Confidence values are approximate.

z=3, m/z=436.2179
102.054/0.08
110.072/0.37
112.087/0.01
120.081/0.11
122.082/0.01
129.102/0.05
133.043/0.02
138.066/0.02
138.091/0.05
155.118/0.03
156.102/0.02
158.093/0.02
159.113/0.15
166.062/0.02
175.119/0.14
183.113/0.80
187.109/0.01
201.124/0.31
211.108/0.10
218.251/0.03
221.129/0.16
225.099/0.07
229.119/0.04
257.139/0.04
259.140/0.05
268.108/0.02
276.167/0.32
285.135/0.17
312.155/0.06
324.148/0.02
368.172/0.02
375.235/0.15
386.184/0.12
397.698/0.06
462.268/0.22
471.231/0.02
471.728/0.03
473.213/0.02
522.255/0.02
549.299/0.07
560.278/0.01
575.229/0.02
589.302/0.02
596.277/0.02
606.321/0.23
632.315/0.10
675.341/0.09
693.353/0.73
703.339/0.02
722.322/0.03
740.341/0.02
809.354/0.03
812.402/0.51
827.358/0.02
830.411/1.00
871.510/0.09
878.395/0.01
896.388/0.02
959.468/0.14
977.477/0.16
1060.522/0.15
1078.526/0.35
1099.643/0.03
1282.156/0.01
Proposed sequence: EVTFHSGSSVTR (99%)
Elemental formula: C55H87N17O20
Calculated mass: 1305.6313 Da
Mass error: +0.4 ppm
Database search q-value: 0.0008
From protein: Dual serine/threonine and tyrosine protein kinase (DSTYK, Q6XUX3)
Precursor neutral mass: 1305.632 Da
Residues the ladder does not order: none
Fragment assignments: 102.054 = a1 | 110.072 = imm(H) | 112.087 = imm(R-NH3) | 120.081 = imm(F) | 158.093 = y1-NH3 | 159.113 = internal SV-CO | 175.119 = y1 | 187.109 = internal SV | 201.124 = a2 | 211.108 = b2-H2O | 225.099 = internal HS | 229.119 = b2 | 257.139 = internal FH-CO | 259.140 = y2-NH3 | 276.167 = y2 | 285.135 = internal FH | 312.155 = b3-H2O | 368.172 = internal TFH-H2O | 375.235 = y3 | 386.184 = internal TFH | 462.268 = y4 | 473.213 = internal TFHS | 549.299 = y5 | 589.302 = y11^2 | 596.277 = b5-H2O | 606.321 = y6 | 675.341 = y7-H2O | 693.353 = y7 | 740.341 = b7-H2O | 812.402 = y8-H2O | 830.411 = y8 | 959.468 = y9-H2O | 977.477 = y9 | 1060.522 = y10-H2O | 1078.526 = y10

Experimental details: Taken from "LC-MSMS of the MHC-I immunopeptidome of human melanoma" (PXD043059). Biological source: Homo sapiens. Proteolytic digestion was not part of the sample preparation. Acquired on orbitrap.